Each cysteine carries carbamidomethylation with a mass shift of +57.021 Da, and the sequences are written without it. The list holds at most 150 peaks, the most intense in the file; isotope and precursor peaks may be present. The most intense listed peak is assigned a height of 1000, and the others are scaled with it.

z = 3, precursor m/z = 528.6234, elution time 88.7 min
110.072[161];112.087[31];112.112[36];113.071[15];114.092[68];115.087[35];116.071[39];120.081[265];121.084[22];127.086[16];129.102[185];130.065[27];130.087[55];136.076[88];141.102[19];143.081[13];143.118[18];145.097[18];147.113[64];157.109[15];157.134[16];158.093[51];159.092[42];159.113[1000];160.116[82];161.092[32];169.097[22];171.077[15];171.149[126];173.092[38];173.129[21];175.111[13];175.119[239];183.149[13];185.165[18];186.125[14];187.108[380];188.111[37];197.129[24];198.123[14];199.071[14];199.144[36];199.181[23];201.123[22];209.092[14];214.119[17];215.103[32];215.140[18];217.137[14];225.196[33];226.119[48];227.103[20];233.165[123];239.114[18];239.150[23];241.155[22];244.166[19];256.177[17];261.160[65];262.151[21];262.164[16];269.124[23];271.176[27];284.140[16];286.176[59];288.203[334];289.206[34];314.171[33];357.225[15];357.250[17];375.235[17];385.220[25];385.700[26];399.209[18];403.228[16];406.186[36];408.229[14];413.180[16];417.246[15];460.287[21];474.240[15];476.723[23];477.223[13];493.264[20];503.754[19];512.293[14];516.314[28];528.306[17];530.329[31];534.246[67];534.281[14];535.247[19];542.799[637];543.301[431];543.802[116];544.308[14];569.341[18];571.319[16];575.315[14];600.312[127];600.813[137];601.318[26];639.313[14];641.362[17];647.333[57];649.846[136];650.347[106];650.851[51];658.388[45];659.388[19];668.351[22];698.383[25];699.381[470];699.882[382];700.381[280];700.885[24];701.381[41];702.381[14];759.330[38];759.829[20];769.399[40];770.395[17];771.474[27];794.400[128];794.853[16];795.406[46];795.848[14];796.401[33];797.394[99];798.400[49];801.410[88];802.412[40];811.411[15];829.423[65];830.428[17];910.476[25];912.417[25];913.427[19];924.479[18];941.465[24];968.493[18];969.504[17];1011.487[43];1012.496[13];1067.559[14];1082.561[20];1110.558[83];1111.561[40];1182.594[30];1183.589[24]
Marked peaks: 112.087 (immonium R-NH3), 157.109 (y1-H2O), 158.093 (y1-NH3), 159.092 (immonium W), 159.113 (a2), 160.116 (a2 iso1), 169.097 (b2-H2O), 171.149 (int VV-CO), 175.119 (y1), 187.108 (b2), 188.111 (b2 iso1), 199.144 (int VV), 209.092 (int EP-H2O), 215.103 (int VD), 227.103 (int EP), 256.177 (int VR), 271.176 (y2-NH3), 284.140 (int PW), 286.176 (b3), 288.203 (y2), 289.206 (y2 iso1), 314.171 (int VVD), 385.220 (int VRE), 413.180 (int EPW), 417.246 (y3), 493.264 (y7²⁺), 534.281 (y8-NH3²⁺), 542.799 (y8²⁺), 543.301 (y8²⁺ iso1), 543.802 (y8²⁺ iso2), 544.308 (y8²⁺ iso3), 600.312 (y9²⁺), 600.813 (y9²⁺ iso1), 601.318 (y9²⁺ iso2), 649.846 (y10²⁺), 650.347 (y10²⁺ iso1), 650.851 (y10²⁺ iso2), 699.381 (y11²⁺), 699.882 (y11²⁺ iso1), 700.381 (y11²⁺ iso2), 700.885 (y11²⁺ iso3), 811.411 (y6-H2O), 829.423 (y6), 830.428 (y6 iso1), 968.493 (y7-NH3), 969.504 (y7-NH3 iso1), 1067.559 (y8-NH3), 1182.594 (y9-NH3), 1183.589 (y9-NH3 iso1)
Proposed sequence: SVVVDVREPWELR
ID confidence: firm, 99%
Modifications: none | Chemical formula: C71H114N20O21 | Theoretical neutral mass: 1582.8467 Da | Error: +1.0 ppm | Share of listed intensity explained: 62% | Backbone bonds with an ion: 9 of 12 | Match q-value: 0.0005 | From protein: Thiosulfate sulfurtransferase like domain containing 3 (tstd3, A0A8P4GMH5) | Species: Dicentrarchus labrax

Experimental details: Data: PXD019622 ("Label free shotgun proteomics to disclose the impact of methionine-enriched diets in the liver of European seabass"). Sample source (organism): Dicentrarchus labrax. Sample details: material: liver; time: 85 days of feeding. The digesting enzyme was trypsin. The instrument in this experiment was Q Exactive.